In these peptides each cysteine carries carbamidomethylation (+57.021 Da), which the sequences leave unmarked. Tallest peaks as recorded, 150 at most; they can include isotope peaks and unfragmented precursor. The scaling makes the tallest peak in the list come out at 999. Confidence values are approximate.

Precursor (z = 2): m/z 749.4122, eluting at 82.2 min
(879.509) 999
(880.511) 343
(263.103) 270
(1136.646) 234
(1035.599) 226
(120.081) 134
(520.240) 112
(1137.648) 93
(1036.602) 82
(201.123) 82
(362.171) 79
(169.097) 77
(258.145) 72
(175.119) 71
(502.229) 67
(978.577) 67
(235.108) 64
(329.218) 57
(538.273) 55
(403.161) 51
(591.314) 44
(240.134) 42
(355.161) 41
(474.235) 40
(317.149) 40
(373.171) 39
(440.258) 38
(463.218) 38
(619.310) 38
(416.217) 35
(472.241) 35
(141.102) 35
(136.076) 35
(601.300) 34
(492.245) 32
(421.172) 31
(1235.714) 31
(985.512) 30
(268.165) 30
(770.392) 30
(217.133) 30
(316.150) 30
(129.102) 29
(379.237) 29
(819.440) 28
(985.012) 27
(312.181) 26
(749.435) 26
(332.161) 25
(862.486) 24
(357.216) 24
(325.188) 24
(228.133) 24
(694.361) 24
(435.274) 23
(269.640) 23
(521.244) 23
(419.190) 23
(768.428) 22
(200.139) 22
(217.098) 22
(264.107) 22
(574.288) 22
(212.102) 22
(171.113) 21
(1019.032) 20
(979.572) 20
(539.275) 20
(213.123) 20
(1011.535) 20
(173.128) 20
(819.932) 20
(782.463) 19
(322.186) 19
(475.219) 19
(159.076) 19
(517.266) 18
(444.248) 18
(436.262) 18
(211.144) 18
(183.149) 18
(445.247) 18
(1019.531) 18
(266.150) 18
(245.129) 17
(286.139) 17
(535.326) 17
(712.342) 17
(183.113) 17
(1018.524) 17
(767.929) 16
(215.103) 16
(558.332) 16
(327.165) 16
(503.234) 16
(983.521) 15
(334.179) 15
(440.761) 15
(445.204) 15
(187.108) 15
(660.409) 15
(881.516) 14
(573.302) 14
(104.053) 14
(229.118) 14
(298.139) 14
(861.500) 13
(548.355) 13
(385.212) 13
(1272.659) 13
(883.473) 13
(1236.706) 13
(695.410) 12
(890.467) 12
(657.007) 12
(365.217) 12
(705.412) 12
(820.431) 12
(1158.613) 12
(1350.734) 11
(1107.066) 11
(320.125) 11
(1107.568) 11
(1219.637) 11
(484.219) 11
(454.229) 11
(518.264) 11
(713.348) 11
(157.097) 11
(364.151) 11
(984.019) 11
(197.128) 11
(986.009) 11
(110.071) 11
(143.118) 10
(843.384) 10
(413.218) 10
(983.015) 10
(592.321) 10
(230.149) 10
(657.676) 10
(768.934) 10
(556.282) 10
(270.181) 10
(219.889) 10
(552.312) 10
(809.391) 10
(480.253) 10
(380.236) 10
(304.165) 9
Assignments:
mz,ion
175.119,y1
322.186,y2
435.274,y3
548.355,y4
782.463,y6
879.509,y7
440.258,y7^2
978.577,y8
1035.599,y9
1136.646,y10
1235.714,y11
1350.734,y12
263.103,b2
362.171,b3
463.218,b4
520.240,b5
619.310,b6
861.500,y7-H2O
862.486,y7-NH3
445.204,b4-H2O
502.229,b5-H2O
601.300,b6-H2O
1158.613,b11-H2O
235.108,a2
334.179,a3
492.245,a5
591.314,a6
129.102,int GV-CO
157.097,int GV
159.076,int TG
173.128,int VT-CO
183.113,int VT-H2O
187.108,int DV-CO
197.128,int VP
201.123,int VT
215.103,int DV
240.134,int VTG-H2O
258.145,int VTG
298.139,int DVT-H2O
316.150,int DVT
332.161,int PSF
357.216,int VTGV
373.171,int DVTG
445.247,int PSFI
558.332,int PSFIL
120.081,imm. F
264.107,b2+i
440.761,y7^2+i
503.234,b5-H2O+i
521.244,b5+i
592.321,a6+i
880.511,y7+i
881.516,y7+2i
1036.602,y9+i
1137.648,y10+i
Suggested sequence: FDVTGVPSFILFR
Posterior probability: 99%
Modified residues: none
Calculated mass: 1496.8028 Da
Mass error: +4.7 ppm
Cleavages seen: 11 of 12
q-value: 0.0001
Source protein: Thioredoxin domain-containing protein (PSYICH_LOCUS1793, A0A9P0CEC5)
Residues: 195-207
Species: Psylliodes chrysocephalus
Measured neutral mass: 1496.810 Da
Residues whose order the peaks leave open: S8-F9

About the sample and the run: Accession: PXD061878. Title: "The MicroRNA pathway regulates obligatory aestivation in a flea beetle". Sample source (organism): Psylliodes chrysocephalus. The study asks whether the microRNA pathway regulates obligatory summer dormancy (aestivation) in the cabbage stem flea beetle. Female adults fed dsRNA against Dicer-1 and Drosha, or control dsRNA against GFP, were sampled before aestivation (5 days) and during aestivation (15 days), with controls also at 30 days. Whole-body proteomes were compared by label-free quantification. Recorded for this sample: material: whole body, adult females (pool of 4). enzyme=trypsin. Peptides were fragmented with HCD and the spectra were recorded on Q Exactive.